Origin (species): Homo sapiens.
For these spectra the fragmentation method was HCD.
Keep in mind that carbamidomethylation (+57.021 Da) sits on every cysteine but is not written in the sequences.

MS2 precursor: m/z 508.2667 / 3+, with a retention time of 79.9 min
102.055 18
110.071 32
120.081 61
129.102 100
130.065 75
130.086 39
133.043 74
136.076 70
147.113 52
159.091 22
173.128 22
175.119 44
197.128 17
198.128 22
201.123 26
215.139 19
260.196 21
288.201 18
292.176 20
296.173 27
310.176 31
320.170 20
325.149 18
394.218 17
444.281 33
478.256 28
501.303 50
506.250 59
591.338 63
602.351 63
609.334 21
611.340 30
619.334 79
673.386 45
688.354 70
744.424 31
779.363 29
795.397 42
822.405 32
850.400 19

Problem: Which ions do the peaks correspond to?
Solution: 129.102 (y1-18), 130.086 (y1-17), 133.043 (imm C(cam)), 136.076 (imm Y), 147.113 (y1), 159.091 (imm W), 173.128 (int SI-28), 201.123 (int SI), 260.196 (y2), 292.176 (a2), 320.170 (b2), 444.281 (y4), 478.256 (a3), 501.303 (y5), 506.250 (b3), 591.338 (a4), 602.351 (y6), 619.334 (b4), 673.386 (y7), 744.424 (y8), 779.363 (b5), 822.405 (a6), 850.400 (b6)

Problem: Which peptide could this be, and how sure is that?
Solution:
1. RYWLCAATGPSIK | firm, 99%

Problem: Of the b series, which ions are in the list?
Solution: b2, b3, b4, b5 and b6.